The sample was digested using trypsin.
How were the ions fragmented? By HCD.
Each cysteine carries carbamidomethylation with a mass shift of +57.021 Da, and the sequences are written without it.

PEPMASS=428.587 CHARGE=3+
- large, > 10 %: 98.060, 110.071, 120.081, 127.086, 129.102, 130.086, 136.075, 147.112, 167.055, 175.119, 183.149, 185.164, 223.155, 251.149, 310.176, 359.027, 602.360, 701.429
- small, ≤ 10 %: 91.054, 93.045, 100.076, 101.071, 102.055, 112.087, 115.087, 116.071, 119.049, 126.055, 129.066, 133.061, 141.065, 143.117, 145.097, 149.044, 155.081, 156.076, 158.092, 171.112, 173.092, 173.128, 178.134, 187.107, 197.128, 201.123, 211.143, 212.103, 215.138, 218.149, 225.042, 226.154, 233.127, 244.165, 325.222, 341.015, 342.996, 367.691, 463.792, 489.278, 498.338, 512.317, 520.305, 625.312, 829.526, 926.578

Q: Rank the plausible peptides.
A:
1. YPPPKVIQVSR (confidence 0.99)

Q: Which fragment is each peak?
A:
101.071,Imm-Q
112.087,Imm-R-NH3
136.075,Imm-Y
158.092,y1-NH3
175.119,y1
233.127,a2
325.222,int(PKV)
463.792,y8^2
489.278,y4
512.317,y9^2
602.360,y5
701.429,y6
829.526,y7
926.578,y8

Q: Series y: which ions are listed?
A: y1, y4, y5, y6, y7, y8 and y9.

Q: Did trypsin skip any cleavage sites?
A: Cleavage was missed after K5, for a total of 1.